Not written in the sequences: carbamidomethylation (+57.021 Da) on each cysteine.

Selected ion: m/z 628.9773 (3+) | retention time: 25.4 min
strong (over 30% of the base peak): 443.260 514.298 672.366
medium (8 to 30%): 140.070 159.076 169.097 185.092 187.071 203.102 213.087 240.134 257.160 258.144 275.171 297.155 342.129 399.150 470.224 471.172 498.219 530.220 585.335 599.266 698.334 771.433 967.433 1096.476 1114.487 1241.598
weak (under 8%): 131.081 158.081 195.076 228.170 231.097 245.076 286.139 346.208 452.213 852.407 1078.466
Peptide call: ETGEVKPEDEVSAAPAQK
Match confidence: 0.99
Modifications: none
Elemental formula: C79H129N21O32
Calculated monoisotopic mass: 1883.9113 Da
Mass error: -0.6 ppm
Bonds covered: 9 of 17
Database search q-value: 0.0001
Protein's organism: Sparus aurata
Neutral mass: 1883.910 Da
Stretches of unproven order: E1-T2, G3-K6, P7-E10, Q17-K18
Identified fragments: 443.260 is y4; 672.366 is y7; 514.298 is y5; 187.071 is GE internal; 585.335 is y6; 297.155 is PAQ internal; 1096.476 is b10-H2O; 399.150 is b4-H2O; 470.224 is KPED internal; 967.433 is b9-H2O; 1241.598 is y12; 258.144 is y2-NH3; 471.172 is PEDE internal; 771.433 is y8; 159.076 is TG internal; 1114.487 is b10; 203.102 is a2; 257.160 is y2-H2O; 498.219 is b5-H2O; 275.171 is y2; 342.129 is PED internal; 169.097 is AP internal; 240.134 is AAP internal; 213.087 is b2-H2O; 228.170 is VK internal; 231.097 is b2; 346.208 is y3; 131.081 is TG-CO internal; 286.139 is GEV internal; 852.407 is b8-H2O; 245.076 is ED internal

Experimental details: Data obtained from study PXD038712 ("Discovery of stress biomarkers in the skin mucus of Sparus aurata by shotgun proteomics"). The origin of the sample is Sparus aurata. Sample details: material: skin mucus; treatment: hypoxia. The digesting enzyme was trypsin. The peptides were measured on Q Exactive.